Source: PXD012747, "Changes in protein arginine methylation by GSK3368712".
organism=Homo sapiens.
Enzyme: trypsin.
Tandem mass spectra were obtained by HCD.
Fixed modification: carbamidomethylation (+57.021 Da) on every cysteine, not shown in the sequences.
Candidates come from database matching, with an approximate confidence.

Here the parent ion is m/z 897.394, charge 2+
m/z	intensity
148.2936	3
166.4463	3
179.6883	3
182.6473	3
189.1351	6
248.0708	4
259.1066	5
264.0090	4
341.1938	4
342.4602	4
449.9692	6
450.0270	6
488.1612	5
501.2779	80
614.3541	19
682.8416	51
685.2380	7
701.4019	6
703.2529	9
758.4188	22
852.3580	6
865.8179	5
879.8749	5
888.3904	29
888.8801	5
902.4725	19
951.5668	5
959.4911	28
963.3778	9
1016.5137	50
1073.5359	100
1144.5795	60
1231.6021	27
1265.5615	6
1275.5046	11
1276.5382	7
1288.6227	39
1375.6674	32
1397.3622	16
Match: GGGSCSGSAGGGGSGSLPSQR[+14.0157] [secure]
Modifications: methylation on R21
Theoretical neutral mass: 1792.7758 Da
Explained intensity: 79%
Cleavages seen: 14 of 20
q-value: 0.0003
Protein: Protein CASC3 (CASC3, O15234)
Precursor neutral mass: 1792.773 Da
Residues the ladder does not order: G1-S4, G13-S14, P18-Q20
Peak annotations:
148.2936	3	?
166.4463	3	?
179.6883	3	?
182.6473	3	?
189.1351	6	y1
248.0708	4	internal SC
259.1066	5	b4
264.0090	4	?
341.1938	4	?
342.4602	4	?
449.9692	6	?
450.0270	6	?
488.1612	5	b6-H2O
501.2779	80	y4
614.3541	19	y5
682.8416	51	?
685.2380	7	?
701.4019	6	y6
703.2529	9	b9-H2O
758.4188	22	y7
852.3580	6	?
865.8179	5	?
879.8749	5	?
888.3904	29	p-H2O(2+)
888.8801	5	p-NH3(2+)
902.4725	19	y9
951.5668	5	?
959.4911	28	y10
963.3778	9	?
1016.5137	50	y11
1073.5359	100	y12
1144.5795	60	y13
1231.6021	27	y14
1265.5615	6	?
1275.5046	11	b17-H2O
1276.5382	7	?
1288.6227	39	y15
1375.6674	32	y16
1397.3622	16	?